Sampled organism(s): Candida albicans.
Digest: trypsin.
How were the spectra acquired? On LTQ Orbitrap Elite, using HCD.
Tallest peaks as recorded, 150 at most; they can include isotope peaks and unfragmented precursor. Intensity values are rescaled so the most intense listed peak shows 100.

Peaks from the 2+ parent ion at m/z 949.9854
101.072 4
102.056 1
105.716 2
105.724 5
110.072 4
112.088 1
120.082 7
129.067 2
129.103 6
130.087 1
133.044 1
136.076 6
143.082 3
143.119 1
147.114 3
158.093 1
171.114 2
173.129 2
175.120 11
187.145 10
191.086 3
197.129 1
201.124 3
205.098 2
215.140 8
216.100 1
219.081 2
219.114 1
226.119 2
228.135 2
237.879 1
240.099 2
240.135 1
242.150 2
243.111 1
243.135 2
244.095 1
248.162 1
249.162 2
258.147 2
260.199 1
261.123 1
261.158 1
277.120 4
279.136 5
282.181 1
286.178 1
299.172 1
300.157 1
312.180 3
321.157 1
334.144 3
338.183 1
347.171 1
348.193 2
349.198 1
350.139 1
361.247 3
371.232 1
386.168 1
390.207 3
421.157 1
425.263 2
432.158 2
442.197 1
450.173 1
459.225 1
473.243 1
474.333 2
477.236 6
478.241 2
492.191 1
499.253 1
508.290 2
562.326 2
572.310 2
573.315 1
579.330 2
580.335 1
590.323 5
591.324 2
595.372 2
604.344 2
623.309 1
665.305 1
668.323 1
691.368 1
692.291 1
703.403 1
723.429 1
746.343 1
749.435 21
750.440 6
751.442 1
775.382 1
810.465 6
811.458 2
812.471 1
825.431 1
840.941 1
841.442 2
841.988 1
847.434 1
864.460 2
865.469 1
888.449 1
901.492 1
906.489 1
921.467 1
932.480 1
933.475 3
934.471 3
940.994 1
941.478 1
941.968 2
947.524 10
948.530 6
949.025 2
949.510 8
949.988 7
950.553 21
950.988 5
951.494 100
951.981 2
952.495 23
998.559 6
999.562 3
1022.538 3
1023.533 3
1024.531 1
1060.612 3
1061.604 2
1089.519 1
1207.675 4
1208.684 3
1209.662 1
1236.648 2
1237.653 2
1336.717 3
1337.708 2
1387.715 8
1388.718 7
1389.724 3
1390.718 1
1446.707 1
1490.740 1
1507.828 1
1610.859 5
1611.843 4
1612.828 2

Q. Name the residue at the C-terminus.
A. Arginine, symbol R.

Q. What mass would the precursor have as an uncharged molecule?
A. It is 1897.956 Da, since (m/z − 1.00728) × 2 gives that value.

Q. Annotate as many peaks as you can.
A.
175.120 y1 +R
312.180 y2 +H
425.263 y3 +I
595.372 y5 +GI
723.429 y6 +Q
810.465 y7 +S
947.524 y8 +H
1060.612 y9 +I
1207.675 y10 +F
604.344 y10++
1336.717 y11 +E
840.941 y15++
219.081 b2 +SM
450.173 b5 +SSG
692.291 b7 +LE
1089.519 b10 +FIH
158.093 y1-NH3
432.158 b5-H2O
191.086 a2
940.994 p-H2O++
941.478 p-NH3++
949.988 p++
240.135 SGL-H2O internal
258.147 SGL internal
299.172 QGI internal
300.157 GLE internal
338.183 IHS internal
390.207 LEF internal
101.072 Q immonium
102.056 E immonium
110.072 H immonium
112.088 R-NH3 immonium
120.082 F immonium
841.442 y15++ iso1
948.530 y8 iso1
1208.684 y10 iso1

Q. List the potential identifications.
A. SMSSGLEFIHSQGIIHR
Posterior probability: 0.99

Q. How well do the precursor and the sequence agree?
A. Theoretical m/z = 949.9807, thus error = +4.9 ppm.

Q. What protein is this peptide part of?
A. Cyclin-dependent protein kinase-activating kinase (CAK1, A0A1D8PH53), residues 135 to 151.

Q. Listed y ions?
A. y1, y2, y3, y5, y6, y7, y8, y9, y10, y11 and y15.

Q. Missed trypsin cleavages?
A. There are none.